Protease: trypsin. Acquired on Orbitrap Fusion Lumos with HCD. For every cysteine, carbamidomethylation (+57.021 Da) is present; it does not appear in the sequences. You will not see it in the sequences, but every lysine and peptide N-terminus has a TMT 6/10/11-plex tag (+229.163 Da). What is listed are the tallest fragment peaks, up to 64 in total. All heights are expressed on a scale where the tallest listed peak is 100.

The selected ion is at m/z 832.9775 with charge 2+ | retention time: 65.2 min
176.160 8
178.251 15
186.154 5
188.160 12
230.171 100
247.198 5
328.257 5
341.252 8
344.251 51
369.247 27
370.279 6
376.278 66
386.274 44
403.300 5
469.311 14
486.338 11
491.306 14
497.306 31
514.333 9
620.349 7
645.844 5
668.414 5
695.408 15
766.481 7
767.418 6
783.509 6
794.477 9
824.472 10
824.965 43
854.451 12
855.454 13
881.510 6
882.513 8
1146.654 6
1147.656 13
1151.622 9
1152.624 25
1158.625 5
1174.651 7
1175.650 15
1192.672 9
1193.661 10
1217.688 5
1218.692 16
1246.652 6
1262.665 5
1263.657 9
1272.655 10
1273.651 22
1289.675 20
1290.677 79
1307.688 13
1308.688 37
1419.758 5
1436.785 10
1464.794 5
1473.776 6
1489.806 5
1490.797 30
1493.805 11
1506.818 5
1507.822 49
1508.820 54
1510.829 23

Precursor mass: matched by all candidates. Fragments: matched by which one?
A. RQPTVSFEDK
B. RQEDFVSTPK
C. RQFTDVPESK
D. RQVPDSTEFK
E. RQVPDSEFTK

A - RQPTVSFEDK. Match counts for b and y ions: 10 for A, 5 for B, 5 for C, 5 for D and 5 for E.

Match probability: 99%
Peak identities: 230.171 -> intact tag, 376.278 -> y1, 386.274 -> b1, 486.338 -> a2, 491.306 -> y2, 497.306 -> b2-NH3, 514.333 -> b2, 620.349 -> y3, 695.408 -> b4-NH3, 767.418 -> y4, 794.477 -> b5-NH3, 824.472 -> p-NH3++, 854.451 -> y5, 855.454 -> y5 13C, 881.510 -> b6-NH3, 1146.654 -> a8, 1151.622 -> y8, 1174.651 -> b8, 1262.665 -> y9-NH3, 1272.655 -> b9-NH3, 1289.675 -> b9